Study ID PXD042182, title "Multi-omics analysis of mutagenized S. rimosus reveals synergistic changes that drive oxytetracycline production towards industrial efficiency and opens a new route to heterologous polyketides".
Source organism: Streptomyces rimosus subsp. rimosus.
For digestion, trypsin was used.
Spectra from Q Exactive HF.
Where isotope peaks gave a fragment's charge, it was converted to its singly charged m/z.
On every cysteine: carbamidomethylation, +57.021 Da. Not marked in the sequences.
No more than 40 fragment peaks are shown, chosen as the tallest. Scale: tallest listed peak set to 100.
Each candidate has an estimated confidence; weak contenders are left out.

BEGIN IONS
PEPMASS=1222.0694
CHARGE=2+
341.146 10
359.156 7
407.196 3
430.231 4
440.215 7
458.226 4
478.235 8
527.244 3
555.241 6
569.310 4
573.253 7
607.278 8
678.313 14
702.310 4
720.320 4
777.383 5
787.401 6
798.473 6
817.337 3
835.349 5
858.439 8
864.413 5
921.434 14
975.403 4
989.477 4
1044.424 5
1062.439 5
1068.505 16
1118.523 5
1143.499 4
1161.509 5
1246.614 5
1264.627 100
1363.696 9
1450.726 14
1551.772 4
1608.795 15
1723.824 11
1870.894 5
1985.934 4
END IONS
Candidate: AGTEVDFDGTSVPVFGSVAEAMEK
Match confidence: 99%
Close rivals: none found
Modifications: none | Molecular formula: C106H163N25O39S | Calculated mass: 2442.1261 Da | Error: -0.7 ppm | Bonds covered: 17 of 23 | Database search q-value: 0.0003 | Source protein: Succinate--CoA ligase [ADP-forming] subunit alpha (sucD, A0ABY3Z0H9) | Stretches of unproven order: A1-E4, P13-V14, M22-K24
Ion assignments: 1264.627 [y(12)]; 1068.505 [y(10)]; 1608.795 [y(16)]; 921.434 [y(9)]; 1450.726 [y(14)]; 678.313 [y(6)]; 1723.824 [y(17)]; 341.146 [b(4)-H2O]; 1363.696 [y(13)]; 478.235 [y(4)]; 607.278 [y(5)]; 359.156 [b(4)]; 573.253 [b(6)]; 440.215 [b(5)-H2O]; 555.241 [b(6)-H2O]; 835.349 [b(8)]; 1161.509 [b(12)-H2O]; 1870.894 [y(18)]; 777.383 [y(7)]; 1062.439 [b(11)-H2O]; 1246.614 [y(12)-H2O]; 864.413 [y(8)]; 702.310 [b(7)-H2O]; 458.226 [b(5)]; 1551.772 [y(15)]; 430.231 [a(5)]; 1985.934 [y(19)]; 975.403 [b(10)-H2O]; 720.320 [b(7)]; 407.196 [y(3)]; 817.337 [b(8)-H2O]